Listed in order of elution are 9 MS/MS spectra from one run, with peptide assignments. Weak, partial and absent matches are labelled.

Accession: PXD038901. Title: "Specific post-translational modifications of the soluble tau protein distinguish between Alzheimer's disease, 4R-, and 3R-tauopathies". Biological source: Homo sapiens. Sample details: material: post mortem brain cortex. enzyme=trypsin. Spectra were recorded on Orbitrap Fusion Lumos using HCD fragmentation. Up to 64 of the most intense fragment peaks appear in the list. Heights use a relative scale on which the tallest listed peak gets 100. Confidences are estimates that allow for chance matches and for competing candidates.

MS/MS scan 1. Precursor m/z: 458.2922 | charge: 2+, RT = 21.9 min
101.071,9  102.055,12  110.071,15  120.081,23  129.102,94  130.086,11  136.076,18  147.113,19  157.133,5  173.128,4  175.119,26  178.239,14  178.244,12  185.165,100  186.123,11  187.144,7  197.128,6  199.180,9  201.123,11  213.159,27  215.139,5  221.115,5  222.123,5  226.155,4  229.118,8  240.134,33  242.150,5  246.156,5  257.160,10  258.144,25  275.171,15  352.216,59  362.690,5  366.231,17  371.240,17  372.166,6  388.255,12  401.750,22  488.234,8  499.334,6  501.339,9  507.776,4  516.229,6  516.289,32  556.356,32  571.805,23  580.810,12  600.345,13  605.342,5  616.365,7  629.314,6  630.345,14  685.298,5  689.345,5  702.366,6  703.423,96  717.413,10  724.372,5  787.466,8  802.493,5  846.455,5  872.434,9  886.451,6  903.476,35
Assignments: y1 (175.119) | y3 (371.240) | y4 (499.334) | y5 (556.356) | y6 (703.423) | y6^2 (352.216) | y7 (802.493) | y7^2 (401.750) | b2 (213.159) | y2-NH3 (257.160) | a2 (185.165) | immonium F (120.081)
Candidate: LVFGKPVR [99%]
Chemical formula: C44H74N12O9; Error: -0.4 ppm; Share of listed intensity explained: 40%; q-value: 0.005; Source protein: Matrin-3 (MATR3, P43243); Residues: 460-467

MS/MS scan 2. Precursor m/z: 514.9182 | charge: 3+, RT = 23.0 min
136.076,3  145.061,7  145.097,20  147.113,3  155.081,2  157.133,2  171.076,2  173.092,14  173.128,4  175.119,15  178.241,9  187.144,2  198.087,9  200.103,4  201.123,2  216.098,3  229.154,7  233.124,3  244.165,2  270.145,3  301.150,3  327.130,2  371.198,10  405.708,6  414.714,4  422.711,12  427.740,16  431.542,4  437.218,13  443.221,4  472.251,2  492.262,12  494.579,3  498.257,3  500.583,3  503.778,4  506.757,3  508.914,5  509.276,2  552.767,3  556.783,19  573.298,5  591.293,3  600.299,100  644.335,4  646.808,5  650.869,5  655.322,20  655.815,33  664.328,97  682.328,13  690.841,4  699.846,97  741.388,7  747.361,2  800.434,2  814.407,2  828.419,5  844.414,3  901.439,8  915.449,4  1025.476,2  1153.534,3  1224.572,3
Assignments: y1 (175.119) | y3 (498.257) | y6^2 (427.740) | y7^2 (492.262) | y8^2 (556.783) | y9^2 (600.299) | y10^2 (664.328) | y10^3 (443.221) | y11^2 (699.846) | b1 (145.061) | b2 (216.098) | y9-H2O^2 (591.293) | y10-H2O^2 (655.322) | y10-NH3^2 (655.815) | y11-H2O^2 (690.841) | b2-H2O (198.087) | b3-NH3 (327.130) | precursor-H2O^3 (508.914) | AQ internal (200.103)
Candidate: [Carbamyl]-TAQSEETRVWHR [85%]
Chemical formula: C64H99N23O22; Error: -0.5 ppm; Share of listed intensity explained: 67%; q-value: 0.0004; Source protein: Calcium/calmodulin-dependent protein kinase type II subunit alpha (CAMK2A, Q9UQM7); Residues: 446-457

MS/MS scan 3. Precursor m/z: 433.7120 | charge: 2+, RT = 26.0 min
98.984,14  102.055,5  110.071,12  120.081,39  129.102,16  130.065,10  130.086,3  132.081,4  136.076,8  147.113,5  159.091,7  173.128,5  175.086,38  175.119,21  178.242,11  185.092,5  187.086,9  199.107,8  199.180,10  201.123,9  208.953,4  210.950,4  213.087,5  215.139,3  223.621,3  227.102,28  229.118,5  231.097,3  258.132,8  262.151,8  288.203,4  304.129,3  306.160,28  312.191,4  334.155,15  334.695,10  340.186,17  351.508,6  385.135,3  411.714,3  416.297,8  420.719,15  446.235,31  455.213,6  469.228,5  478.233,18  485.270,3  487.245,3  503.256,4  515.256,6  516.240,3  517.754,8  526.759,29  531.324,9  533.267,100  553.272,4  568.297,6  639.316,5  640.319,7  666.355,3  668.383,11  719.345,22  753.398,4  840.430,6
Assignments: y1 (175.119) | y2 (262.151) | y4 (446.235) | y4^2 (223.621) | y5 (533.267) | y6 (719.345) | b2 (334.155) | y5-H2O (515.256) | y5-NH3 (516.240) | y5-H2O^2 (258.132) | a2 (306.160) | SP internal (185.092) | immonium F (120.081) | immonium W (159.091)
Candidate: FWSPSSR [99%]
Chemical formula: C40H55N11O11; Error: +1.4 ppm; Share of listed intensity explained: 41%; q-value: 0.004; Source protein: Isoleucine--tRNA ligase, mitochondrial (IARS2, Q9NSE4); Residues: 244-250

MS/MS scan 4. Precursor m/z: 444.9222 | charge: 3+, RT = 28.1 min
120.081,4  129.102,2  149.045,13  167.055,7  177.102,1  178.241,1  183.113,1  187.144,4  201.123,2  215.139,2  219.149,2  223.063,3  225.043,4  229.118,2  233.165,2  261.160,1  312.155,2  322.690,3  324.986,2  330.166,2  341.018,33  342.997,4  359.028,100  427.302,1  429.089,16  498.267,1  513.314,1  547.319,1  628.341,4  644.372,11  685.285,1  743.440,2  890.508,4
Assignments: y5 (547.319) | y6 (644.372) | y6^2 (322.690) | y7 (743.440) | y8 (890.508) | b2 (229.118) | b3 (330.166) | y1-H2O (129.102) | b3-H2O (312.155) | a2 (201.123) | immonium F (120.081)
Candidate: LDTIFVPNTGKK [90%]
Chemical formula: C61H101N15O18; Error: -0.1 ppm; Share of listed intensity explained: 14%; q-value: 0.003; Source protein: Non-selective voltage-gated ion channel VDAC3 (VDAC3, Q9Y277); Residues: 99-110

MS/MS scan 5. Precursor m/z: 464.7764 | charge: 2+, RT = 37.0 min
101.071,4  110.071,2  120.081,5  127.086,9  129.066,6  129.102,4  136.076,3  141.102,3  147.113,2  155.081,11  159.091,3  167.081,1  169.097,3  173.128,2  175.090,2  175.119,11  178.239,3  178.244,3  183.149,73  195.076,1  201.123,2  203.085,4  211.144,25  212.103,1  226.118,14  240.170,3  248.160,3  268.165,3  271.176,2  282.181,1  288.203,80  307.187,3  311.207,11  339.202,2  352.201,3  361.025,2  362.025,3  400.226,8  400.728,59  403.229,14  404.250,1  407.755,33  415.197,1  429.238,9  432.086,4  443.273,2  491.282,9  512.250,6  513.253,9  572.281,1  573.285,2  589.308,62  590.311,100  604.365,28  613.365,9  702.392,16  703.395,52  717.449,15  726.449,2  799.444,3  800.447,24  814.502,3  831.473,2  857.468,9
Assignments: y1 (147.113) | y2 (248.160) | y4 (404.250) | y5 (491.282) | y6 (604.365) | y7 (717.449) | y8 (814.502) | y8^2 (407.755) | b2 (212.103) | y1-H2O (129.102)
Candidate: [Carbamyl]-APIISGVTK [40%]

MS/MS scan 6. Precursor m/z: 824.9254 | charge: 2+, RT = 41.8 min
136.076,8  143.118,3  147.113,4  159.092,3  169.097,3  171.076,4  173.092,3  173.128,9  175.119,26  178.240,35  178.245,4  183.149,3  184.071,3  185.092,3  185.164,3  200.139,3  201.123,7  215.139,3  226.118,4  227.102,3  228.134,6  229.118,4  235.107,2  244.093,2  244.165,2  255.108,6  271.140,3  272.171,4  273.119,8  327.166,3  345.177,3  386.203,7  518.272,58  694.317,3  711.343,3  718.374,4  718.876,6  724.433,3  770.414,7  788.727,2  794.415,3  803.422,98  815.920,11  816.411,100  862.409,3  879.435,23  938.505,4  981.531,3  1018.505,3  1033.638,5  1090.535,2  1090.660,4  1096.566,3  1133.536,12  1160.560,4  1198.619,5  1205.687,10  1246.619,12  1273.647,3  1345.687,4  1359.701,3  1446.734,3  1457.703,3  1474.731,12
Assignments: y1 (175.119) | y5 (711.343) | y7 (879.435) | y8^2 (518.272) | b3 (273.119) | b4 (386.203) | b7 (770.414) | b9 (938.505) | b11 (1198.619) | b12 (1345.687) | b13 (1474.731) | y5-NH3 (694.317) | y7-NH3 (862.409) | y8-NH3 (1018.505) | y9-NH3 (1133.536) | y10-NH3 (1246.619) | y11-NH3 (1359.701) | b2-H2O (184.071) | b3-H2O (255.108) | b13-NH3 (1457.703) | a13 (1446.734) | precursor-H2O^2 (815.920) | precursor-NH3^2 (816.411) | PA internal (169.097) | ID-CO internal (201.123) | ID internal (229.118) | immonium Y (136.076)
Candidate: [Carbamyl]-ASALIDRPAPYFER [85%]
Chemical formula: C74H113N21O22; Error: -0.4 ppm; Share of listed intensity explained: 57%; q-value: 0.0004; Source protein: Band 4.1-like protein 3 (EPB41L3, Q9Y2J2); Residues: 419-432

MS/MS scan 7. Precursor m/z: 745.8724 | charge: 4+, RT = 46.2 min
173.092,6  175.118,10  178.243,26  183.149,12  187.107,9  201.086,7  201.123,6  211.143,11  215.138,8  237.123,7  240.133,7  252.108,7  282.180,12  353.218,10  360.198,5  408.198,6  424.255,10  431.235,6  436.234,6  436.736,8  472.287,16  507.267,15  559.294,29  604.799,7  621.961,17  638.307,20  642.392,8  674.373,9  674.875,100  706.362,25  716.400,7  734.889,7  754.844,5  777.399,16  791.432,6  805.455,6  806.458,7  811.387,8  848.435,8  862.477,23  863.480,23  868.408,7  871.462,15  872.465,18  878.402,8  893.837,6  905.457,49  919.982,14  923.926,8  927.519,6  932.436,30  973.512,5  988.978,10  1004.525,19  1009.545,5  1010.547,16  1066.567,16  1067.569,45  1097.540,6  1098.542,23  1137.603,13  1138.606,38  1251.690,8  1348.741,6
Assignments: y1 (175.118) | y3 (360.198) | y4 (431.235) | y6 (559.294) | y7 (706.362) | y8 (777.399) | y9 (848.435) | y10 (905.457) | y11 (1004.525) | y19^2 (973.512) | b2 (252.108) | b4 (408.198) | b5 (507.267) | b6 (638.307) | b14^2 (754.844) | b15^2 (811.387) | b16^2 (868.408) | b17^2 (932.436) | b17^3 (621.961) | b18^2 (988.978) | b17-NH3^2 (923.926)
Candidate: NHGVVMPDANKEN[Deamidated]TLNQLVGAAFGAAGQR [75%]; NHGVVMPDAN[Deamidated]KENTLNQLVGAAFGAAGQR [20%]
The peaks do not settle the modification site.
Source protein: Methylmalonate-semialdehyde/malonate-semialdehyde dehydrogenase [acylating], mitochondrial (ALDH6A1, Q02252); Residues: 288-316

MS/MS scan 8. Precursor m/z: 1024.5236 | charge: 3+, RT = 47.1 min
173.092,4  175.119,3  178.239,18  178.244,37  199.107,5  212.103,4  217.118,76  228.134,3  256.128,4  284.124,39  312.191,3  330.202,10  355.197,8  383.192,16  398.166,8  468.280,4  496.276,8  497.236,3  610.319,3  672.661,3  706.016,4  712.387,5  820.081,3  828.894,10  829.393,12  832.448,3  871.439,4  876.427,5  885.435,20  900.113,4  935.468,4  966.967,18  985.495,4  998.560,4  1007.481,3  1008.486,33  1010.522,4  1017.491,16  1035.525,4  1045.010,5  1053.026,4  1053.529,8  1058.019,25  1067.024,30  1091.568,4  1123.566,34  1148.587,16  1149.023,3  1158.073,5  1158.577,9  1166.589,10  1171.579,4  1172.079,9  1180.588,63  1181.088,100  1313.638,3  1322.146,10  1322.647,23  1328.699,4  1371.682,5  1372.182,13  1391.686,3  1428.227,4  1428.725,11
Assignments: y2 (217.118) | y3 (330.202) | y7 (712.387) | b10 (998.560) | b15^2 (828.894) | b16^2 (885.435) | b17^2 (966.967) | b18^2 (1017.491) | b19^2 (1067.024) | b20^2 (1123.566) | b21^2 (1180.588) | b24^2 (1322.146) | b25^2 (1371.682) | b26^2 (1428.227) | y2-H2O (199.107) | y3-H2O (312.191) | y25-H2O^2 (1391.686) | b16-H2O^2 (876.427) | b18-H2O^2 (1008.486) | b19-H2O^2 (1058.019) | b21-H2O^2 (1171.579) | b21-NH3^2 (1172.079) | b24-NH3^2 (1313.638) | NP internal (212.103) | LN internal (228.134) | PGE internal (284.124) | PGEV internal (383.192) | NPGE internal (398.166) | PGEVL internal (496.276) | b15^2 M+1 (829.393) | b21^2 M+1 (1181.088) | b24^2 M+1 (1322.647) | b25^2 M+1 (1372.182) | b26^2 M+1 (1428.725)
Candidate: LGTIRPSSSVM[Oxidation]NMHEIYTVLNPGEVLPT [55%]; LGTIRPSSSVMNM[Oxidation]HEIYTVLNPGEVLPT [35%]
The peaks do not settle the modification site.
Source protein: Tubulointerstitial nephritis antigen-like (TINAGL1, Q9GZM7); Residues: 178-205

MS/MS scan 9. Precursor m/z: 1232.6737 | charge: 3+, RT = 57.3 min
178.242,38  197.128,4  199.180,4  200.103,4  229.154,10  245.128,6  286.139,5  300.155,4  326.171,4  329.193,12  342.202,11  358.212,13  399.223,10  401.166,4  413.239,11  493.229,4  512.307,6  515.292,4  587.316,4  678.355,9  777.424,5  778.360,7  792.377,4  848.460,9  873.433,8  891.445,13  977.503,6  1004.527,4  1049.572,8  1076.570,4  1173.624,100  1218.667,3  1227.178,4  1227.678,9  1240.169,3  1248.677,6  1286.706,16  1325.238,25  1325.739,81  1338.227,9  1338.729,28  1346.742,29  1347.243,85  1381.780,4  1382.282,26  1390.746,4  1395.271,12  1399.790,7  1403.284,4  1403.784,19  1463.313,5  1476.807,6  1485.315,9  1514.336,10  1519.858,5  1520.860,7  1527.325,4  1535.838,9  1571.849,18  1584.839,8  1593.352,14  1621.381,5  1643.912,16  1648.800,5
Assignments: y3 (329.193) | y5 (515.292) | y6 (678.355) | y7 (777.424) | y8 (848.460) | y9 (977.503) | y10 (1076.570) | y11 (1173.624) | y11^2 (587.316) | y12 (1286.706) | y13 (1399.790) | y15 (1643.912) | y22^2 (1248.677) | y24^2 (1346.742) | y25^2 (1403.284) | b3 (342.202) | b4 (413.239) | b5 (512.307) | b8 (891.445) | b9 (1004.527) | y13-H2O (1381.780) | y22-NH3^2 (1240.169) | y24-NH3^2 (1338.227) | b8-H2O (873.433) | a2 (199.180) | DAV internal (286.139) | LDA internal (300.155) | PVE internal (326.171) | PFL internal (358.212) | LDAV internal (399.223) | DAVD internal (401.166) | DTYI internal (493.229) | y24-NH3^2 M+1 (1338.729) | y24^2 M+1 (1347.243)
Candidate: LLDAVDTYIPVPARDLEK[Carbamyl]PFLLPVEAVYSVPGR [80%]